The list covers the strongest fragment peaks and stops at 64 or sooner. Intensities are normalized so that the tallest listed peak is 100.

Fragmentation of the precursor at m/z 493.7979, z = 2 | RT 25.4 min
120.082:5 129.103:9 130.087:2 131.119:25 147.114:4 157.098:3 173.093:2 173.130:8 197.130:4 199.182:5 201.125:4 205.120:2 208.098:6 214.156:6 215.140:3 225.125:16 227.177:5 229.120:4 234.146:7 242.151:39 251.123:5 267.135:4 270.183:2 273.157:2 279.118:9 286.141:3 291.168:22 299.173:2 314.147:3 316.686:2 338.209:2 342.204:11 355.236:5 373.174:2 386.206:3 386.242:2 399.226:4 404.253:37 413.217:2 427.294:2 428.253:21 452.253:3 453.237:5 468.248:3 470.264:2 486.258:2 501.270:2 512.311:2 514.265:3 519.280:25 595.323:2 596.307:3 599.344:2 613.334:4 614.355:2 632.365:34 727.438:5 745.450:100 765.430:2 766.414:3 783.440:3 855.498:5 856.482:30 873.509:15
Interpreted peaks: 129.103 [y1-H2O], 130.087 [y1-NH3], 147.114 [y1], 199.182 [int(LL-CO)], 201.125 [int(LD-CO)], 214.156 [a2], 225.125 [b2-NH3], 227.177 [int(LL)], 229.120 [int(LD)], 234.146 [y2], 242.151 [b2], 273.157 [y3-H2O], 286.141 [int(DLG)], 291.168 [y3], 316.686 [y6^2], 338.209 [b3-NH3], 342.204 [int(LLD)], 355.236 [b3], 373.174 [int(DLGS)], 386.242 [y4-H2O], 399.226 [int(LDLG)], 404.253 [y4], 428.253 [y8-H2O^2], 470.264 [int(QLLD)], 501.270 [y5-H2O], 519.280 [y5], 614.355 [y6-H2O], 632.365 [y6], 727.438 [y7-H2O], 745.450 [y7], 855.498 [y8-H2O], 856.482 [y8-NH3], 873.509 [y8]
Suggested sequence: IQLLDLGSK
Certainty: 0.99
PTMs: none; Chemical formula: C44H79N11O14; Bond coverage: 8 of 8; Precursor neutral mass: 985.581 Da

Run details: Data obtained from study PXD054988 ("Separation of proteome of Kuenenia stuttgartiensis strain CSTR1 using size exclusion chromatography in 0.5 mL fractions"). The sample was prepared from Candidatus Kuenenia stuttgartensis. Conditions of this sample: run type: fraction series; strain: CSTR1; material: cell extract; extract: size exclusion fraction F17 (0.5 mL); fraction: F17. Proteins were digested with trypsin. Recorded with HCD fragmentation (instrument: Orbitrap Fusion).